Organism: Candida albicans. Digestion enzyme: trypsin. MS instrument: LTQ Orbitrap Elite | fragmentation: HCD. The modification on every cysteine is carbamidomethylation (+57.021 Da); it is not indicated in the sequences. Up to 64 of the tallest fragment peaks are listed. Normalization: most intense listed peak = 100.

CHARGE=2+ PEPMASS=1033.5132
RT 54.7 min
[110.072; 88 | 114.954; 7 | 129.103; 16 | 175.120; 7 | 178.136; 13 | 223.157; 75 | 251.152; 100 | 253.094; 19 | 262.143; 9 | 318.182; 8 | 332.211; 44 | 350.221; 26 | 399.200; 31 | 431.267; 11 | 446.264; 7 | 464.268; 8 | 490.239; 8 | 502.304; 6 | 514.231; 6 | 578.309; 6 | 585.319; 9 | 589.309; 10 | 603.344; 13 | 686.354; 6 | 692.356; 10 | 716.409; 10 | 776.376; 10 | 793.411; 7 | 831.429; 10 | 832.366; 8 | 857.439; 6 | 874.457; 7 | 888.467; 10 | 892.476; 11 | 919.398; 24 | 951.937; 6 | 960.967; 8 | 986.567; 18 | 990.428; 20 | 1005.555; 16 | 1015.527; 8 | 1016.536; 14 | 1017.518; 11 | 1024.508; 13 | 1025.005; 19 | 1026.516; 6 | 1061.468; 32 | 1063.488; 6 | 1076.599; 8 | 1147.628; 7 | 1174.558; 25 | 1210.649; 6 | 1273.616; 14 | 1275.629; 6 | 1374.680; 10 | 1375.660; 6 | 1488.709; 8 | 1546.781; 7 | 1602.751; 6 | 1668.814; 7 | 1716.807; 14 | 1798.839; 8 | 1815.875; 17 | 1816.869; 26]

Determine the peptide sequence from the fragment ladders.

Neutral mass 2065.012 Da (precursor m/z 1033.5132, 2+).

y-ion ladder, read starting at the C-terminus, from H2O plus a proton (19.018):
y2 262.143: +243.125 = possibly D + K, or R + S
y3 399.200: +137.057 = H
y4 514.231: +115.031 = D
y? 832.366: +318.135 = a stretch of undetermined residues
y? 919.398: +87.032 = S
y? 990.428: +71.030 = A
y? 1061.468: +71.040 = A
y? 1174.558: +113.090 = L/I
y? 1273.616: +99.058 = V
y? 1374.680: +101.064 = T
y? 1488.709: +114.029 = N
y? 1602.751: +114.042 = N
y? 1716.807: +114.056 = N
y? 1815.875: +99.068 = V
End of the y ladder to MH+: 250.14 = possibly H + L/I

b series read N-terminus first; origin at a proton (1.007):
b2 251.152: +250.145 = possibly H + L/I
b3 350.221: +99.069 = V
b4 464.268: +114.047 = N
b5 578.309: +114.041 = N
b6 692.356: +114.047 = N
b7 793.411: +101.055 = T
b8 892.476: +99.065 = V
b9 1005.555: +113.079 = L/I
b10 1076.599: +71.044 = A
b11 1147.628: +71.029 = A

Sequence with mass gaps: [gap 250.145]VNNNTVLAAS[gap 318.135]DH[gap 243.125]. Any L could be I.

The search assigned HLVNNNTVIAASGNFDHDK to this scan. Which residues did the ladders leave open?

- HL: calculated 250.143, observed 250.145
- GNF: calculated 318.133, observed 318.135
- DK: calculated 243.122, observed 243.125
The whole peptide comes to 2064.998 Da, against 2065.012 measured.

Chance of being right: 99%
Marked peaks:
110.07 → imm H
129.10 → y1-H2O
223.16 → a2
251.15 → b2
253.09 → int. DH
262.14 → y2
332.21 → b3-H2O
350.22 → b3
399.20 → y3
464.27 → b4
514.23 → y4
578.31 → b5
692.36 → b6
776.38 → b7-NH3
793.41 → b7
832.37 → y7
874.46 → b8-H2O
892.48 → b8
919.40 → y8
951.94 → b18-NH3^2+
990.43 → y9
1005.56 → b9
1024.51 → precursor-H2O^2+
1025.01 → precursor-NH3^2+
1061.47 → y10
1076.60 → b10
1147.63 → b11
1174.56 → y11
1273.62 → y12
1374.68 → y13
1488.71 → y14
1602.75 → y15
1716.81 → y16
1798.84 → y17-NH3
1815.88 → y17
1816.87 → y17 isotope